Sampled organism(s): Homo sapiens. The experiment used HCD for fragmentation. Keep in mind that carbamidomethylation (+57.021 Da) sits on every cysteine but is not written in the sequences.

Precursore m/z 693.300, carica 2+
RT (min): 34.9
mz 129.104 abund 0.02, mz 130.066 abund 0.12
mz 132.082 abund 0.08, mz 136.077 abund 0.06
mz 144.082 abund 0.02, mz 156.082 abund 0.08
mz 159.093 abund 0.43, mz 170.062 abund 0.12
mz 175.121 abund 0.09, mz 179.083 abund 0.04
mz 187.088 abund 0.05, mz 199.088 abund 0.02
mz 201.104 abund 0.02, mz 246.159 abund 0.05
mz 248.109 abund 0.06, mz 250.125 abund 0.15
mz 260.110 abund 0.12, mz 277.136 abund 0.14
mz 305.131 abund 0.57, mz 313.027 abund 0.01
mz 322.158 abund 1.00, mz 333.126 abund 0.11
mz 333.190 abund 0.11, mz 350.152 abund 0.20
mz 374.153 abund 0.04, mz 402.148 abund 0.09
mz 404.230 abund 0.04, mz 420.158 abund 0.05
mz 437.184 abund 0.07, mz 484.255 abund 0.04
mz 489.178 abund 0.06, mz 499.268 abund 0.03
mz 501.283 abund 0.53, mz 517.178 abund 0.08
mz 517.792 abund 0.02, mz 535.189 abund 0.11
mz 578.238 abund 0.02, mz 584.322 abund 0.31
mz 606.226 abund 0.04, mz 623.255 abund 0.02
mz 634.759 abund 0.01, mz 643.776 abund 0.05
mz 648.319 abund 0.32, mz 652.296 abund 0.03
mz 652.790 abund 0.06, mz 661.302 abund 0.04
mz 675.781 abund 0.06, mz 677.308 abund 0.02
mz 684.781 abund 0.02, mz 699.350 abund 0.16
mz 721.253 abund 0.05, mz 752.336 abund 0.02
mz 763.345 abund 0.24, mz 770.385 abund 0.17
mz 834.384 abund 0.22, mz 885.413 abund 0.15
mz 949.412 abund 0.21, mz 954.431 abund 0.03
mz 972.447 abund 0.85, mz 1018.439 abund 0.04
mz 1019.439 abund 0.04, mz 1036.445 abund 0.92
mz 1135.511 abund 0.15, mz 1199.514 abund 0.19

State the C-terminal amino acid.
It is arginine (R).

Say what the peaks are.
  175.121 y(1)
  246.159 y(2)
  333.190 y(3)
  404.230 y(4)
  501.283 y(5)
  648.319 y(6)
  763.345 y(7)
  834.384 y(8)
  949.412 y(9)
  1036.445 y(10)
  1199.514 y(11)
  350.152 b(2)
  437.184 b(3)
  623.255 b(5)
  484.255 y(5)-NH3
  584.322 y(6)-CH4SO
  699.350 y(7)-CH4SO
  770.385 y(8)-CH4SO
  885.413 y(9)-CH4SO
  972.447 y(10)-CH4SO
  1018.439 y(10)-H2O
  1135.511 y(11)-CH4SO
  322.158 a(2)
  661.302 parent-CH4SO^2
  684.781 parent-NH3^2
  136.077 imm Y
  159.093 imm W
  1019.439 y(10)-H2O isotope

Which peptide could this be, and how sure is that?
WYSDADM(ox)PASAR
Estimated probability: 99%
Other possibilities: nothing close

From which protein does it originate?
Intestinal-type alkaline phosphatase (ALPI, P09923), residues 187 to 198.

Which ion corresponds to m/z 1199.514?
The identity of the m/z 1199.514 peak is y(11): the last 11 residues (YSDADMPASAR), charge 1+.